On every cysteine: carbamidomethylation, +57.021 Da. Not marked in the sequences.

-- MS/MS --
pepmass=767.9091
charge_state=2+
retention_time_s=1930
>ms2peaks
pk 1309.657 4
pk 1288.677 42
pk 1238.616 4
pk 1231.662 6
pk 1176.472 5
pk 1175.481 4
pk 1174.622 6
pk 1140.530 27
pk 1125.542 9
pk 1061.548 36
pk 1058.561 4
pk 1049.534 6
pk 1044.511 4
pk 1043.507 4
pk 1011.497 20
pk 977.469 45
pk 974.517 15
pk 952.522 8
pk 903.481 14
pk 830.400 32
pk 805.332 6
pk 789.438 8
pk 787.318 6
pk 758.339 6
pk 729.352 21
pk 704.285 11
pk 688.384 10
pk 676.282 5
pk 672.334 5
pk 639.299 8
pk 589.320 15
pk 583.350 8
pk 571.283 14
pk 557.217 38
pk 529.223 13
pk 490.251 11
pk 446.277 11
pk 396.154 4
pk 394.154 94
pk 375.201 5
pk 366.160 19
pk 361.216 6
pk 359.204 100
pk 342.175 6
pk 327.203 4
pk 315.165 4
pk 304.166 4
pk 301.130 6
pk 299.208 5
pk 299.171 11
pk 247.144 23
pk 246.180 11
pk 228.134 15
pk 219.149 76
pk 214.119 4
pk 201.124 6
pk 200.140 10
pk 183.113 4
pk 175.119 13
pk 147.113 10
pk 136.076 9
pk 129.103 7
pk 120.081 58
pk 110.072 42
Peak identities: [(147.11, "y1 +K"), (246.18, "y2 +V"), (490.25, "y4 +ED"), (589.32, "y5 +V"), (688.38, "y6 +V"), (789.44, "y7 +T"), (903.48, "y8 +N"), (974.52, "y9 +A"), (1061.55, "y10 +S"), (1231.66, "y12 +GL"), (1288.68, "y13 +G"), (247.14, "b2 +FV"), (304.17, "b3 +G"), (1174.62, "b12"), (129.10, "y1-H2O"), (729.35, "b8-NH3"), (830.40, "b9-NH3"), (219.15, "a2"), (214.12, "int VGG"), (228.13, "int GGL"), (315.17, "int NTV"), (327.20, "int VGGL"), (120.08, "imm. F")]
Possible sequences:
#1 FVGGLSANTVVEDVK (confidence 0.99)
Modifications: none | Share of listed intensity explained: 41% | Bond coverage: 12 of 14 | From protein: RNA-binding protein Musashi homolog 2 (MSI2, Q96DH6) | Location: 113-127 | Species: Homo sapiens | Observed mass: 1533.804 Da | Stretches of unproven order: F1-V2, G4-L5

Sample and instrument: The analysed material came from Homo sapiens. Sample details: run type: fraction series; strain: Hep3B; material: cells; health: hepatocellular carcinoma; method: Q Exactive, data-dependent LC-MS/MS; fraction: fraction 8. The spectra were recorded with HCD fragmentation.